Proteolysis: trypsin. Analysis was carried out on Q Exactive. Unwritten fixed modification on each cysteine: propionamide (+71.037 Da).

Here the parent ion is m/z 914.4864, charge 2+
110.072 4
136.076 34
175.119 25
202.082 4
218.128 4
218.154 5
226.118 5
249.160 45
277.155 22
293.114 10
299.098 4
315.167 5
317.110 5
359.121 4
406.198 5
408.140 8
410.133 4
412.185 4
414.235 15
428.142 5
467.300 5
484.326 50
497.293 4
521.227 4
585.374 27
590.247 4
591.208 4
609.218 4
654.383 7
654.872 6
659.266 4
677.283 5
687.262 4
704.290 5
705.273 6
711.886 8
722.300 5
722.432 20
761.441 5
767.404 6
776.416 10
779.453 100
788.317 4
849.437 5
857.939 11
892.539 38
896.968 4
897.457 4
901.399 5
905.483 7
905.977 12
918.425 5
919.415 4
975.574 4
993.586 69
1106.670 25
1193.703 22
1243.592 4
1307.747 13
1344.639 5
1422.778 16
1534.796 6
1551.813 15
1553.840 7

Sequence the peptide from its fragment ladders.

Precursor m/z = 914.4864, charge = 2+, neutral mass = 1826.958 Da.

Take water plus a proton (19.018) as the start and read the y series from the C-terminus:
y1 175.119: +156.101 = R
y 484.326: +309.207 = an unread stretch
y 585.374: +101.048 = T
y 722.432: +137.058 = H
y 779.453: +57.021 = G
y 892.539: +113.086 = L/I
y 993.586: +101.047 = T
y 1106.670: +113.084 = L/I
y 1193.703: +87.033 = S
y 1307.747: +114.044 = N
y 1422.778: +115.031 = D
y 1551.813: +129.035 = E
Gap from the last y ion to MH+: 276.15 = a gap that may be L/I + Y (this step gives no order)

In the b series, reading runs from the N-terminus and begins at a proton (1.007):
b2 277.155: +276.148 = a gap that may be L/I + Y (this step gives no order)
b3 406.198: +129.043 = E
b4 521.227: +115.029 = D
b6 722.300: +201.073 = a gap that may be N + S (this step gives no order)
b 1243.592: +521.292 = an unread stretch
b 1344.639: +101.047 = T

That gives <gap 276.148>EDNSLTLGHT<gap 309.207>R; these steps do not settle the rest. L is written for L/I.

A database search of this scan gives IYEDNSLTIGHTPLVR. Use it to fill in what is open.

276.148 Da is IY, whose residues add up to 276.147.
309.207 Da is PLV, whose residues add up to 309.205.
Whole peptide: calculated 1826.953 Da, measured 1826.958.

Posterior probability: 99%
Peak assignments:
175.119	y1 +R
484.326	y4 +PLV
585.374	y5 +T
722.432	y6 +H
779.453	y7 +G
892.539	y8 +I
993.586	y9 +T
497.293	y9(2+)
1106.670	y10 +L
1193.703	y11 +S
1307.747	y12 +N
654.383	y12(2+)
1422.778	y13 +D
711.886	y13(2+)
1551.813	y14 +E
776.416	y14(2+)
857.939	y15(2+) +Y
277.155	b2 +IY
406.198	b3 +E
521.227	b4 +D
722.300	b6 +NS
1243.592	b11
1344.639	b12 +T
467.300	y4-NH3
761.441	y7-H2O
975.574	y9-H2O
1534.796	y14-NH3
767.404	y14-H2O(2+)
849.437	y15-NH3(2+)
704.290	b6-H2O
705.273	b6-NH3
918.425	b8-H2O
249.160	a2
905.483	precursor-H2O(2+)
905.977	precursor-NH3(2+)
202.082	int(NS)
293.114	int(YE)
299.098	int(DNS-H2O)
315.167	int(NSL)
317.110	int(DNS)
359.121	int(EDN)
408.140	int(YED)
110.072	Imm-H
136.076	Imm-Y